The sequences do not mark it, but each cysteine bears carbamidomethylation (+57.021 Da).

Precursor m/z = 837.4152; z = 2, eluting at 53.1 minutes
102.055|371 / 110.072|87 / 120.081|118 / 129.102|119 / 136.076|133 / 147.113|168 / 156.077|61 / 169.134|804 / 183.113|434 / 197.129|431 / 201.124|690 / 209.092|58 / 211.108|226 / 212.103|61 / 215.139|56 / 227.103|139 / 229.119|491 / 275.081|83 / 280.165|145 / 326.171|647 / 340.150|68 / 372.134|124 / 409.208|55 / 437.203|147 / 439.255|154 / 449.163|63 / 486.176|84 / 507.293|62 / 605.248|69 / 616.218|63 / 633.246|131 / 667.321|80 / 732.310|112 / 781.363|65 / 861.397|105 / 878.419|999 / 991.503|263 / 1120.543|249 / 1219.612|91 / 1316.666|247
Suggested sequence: EVEPVELPNCNFVK
Match confidence: 99%
Alternative assignments: n/a
Mods: only the fixed ones | Elemental formula: C74H116N18O24S | Calculated monoisotopic mass: 1672.8131 Da | Mass error: +1.7 ppm | Bonds covered: 10 of 13 | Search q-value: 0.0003 | Protein: Paraoxonase (PON1, F7DTV1) | Species: Equus caballus | Residues whose order the peaks leave open: E1-V2, N11-V13
Fragment ions:
878.419,y7
169.134,int PV-CO
201.124,a2
326.171,int VEP
229.119,b2
197.129,int PV
102.055,a1
991.503,y8
1120.543,y9
1316.666,y11
211.108,b2-H2O
147.113,y1
439.255,int PVEL
437.203,b4-H2O
227.103,int EP
633.246,int PNCNF
372.134,int PNC
129.102,y1-H2O
120.081,Imm-F
732.310,int PNCNFV
861.397,y7-NH3
1219.612,y10
486.176,int PNCN
275.081,int NC
667.321,y5
340.150,b3-H2O
781.363,y6
507.293,y4
212.103,int PN
209.092,int EP-H2O

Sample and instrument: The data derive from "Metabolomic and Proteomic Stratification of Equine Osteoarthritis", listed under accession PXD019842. The sample originates from Equus caballus. Sample details: material: synovial fluid; extract: ProteoMiner depleted. Protein cleavage by trypsin. The measurements were made on Q Exactive.